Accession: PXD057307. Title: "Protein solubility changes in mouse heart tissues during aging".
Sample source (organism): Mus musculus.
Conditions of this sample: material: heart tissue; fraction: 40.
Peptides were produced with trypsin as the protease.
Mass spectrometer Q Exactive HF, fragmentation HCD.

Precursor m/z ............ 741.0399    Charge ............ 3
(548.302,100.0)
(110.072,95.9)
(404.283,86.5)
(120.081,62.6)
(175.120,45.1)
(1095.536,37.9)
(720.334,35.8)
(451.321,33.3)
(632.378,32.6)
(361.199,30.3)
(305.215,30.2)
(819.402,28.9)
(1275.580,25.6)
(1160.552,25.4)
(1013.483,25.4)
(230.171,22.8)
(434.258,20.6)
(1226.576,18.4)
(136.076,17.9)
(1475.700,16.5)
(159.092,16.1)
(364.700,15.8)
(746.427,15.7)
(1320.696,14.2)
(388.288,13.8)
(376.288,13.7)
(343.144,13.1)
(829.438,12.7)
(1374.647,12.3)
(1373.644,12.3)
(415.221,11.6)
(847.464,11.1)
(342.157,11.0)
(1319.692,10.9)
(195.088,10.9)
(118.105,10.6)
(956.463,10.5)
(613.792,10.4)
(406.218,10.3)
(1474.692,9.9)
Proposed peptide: (+304.21)-VPMNTVDFGHVTEEWR [0.99]
Modifications: a TMTpro tag on the N-terminus
Calculated monoisotopic mass: 2220.0958 Da
Mass error: +0.9 ppm
Bonds covered: 12 of 15
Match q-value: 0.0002
Measured neutral mass: 2220.098 Da
Explained peaks: 110.072 [imm(H)], 120.081 [imm(F)], 159.092 [imm(W)], 175.120 [y1+], 195.088 [internal GH], 305.215 [intact tag], 342.157 [internal FGH], 343.144 [internal PMN], 361.199 [y2+], 376.288 [a1+], 404.283 [b1+], 632.378 [b3+], 720.334 [y5+], 746.427 [b4+], 819.402 [y6+], 847.464 [b5+], 956.463 [y7+], 1013.483 [y8+], 1160.552 [y9+], 1275.580 [y10+], 1374.647 [y11+], 1475.700 [y12+]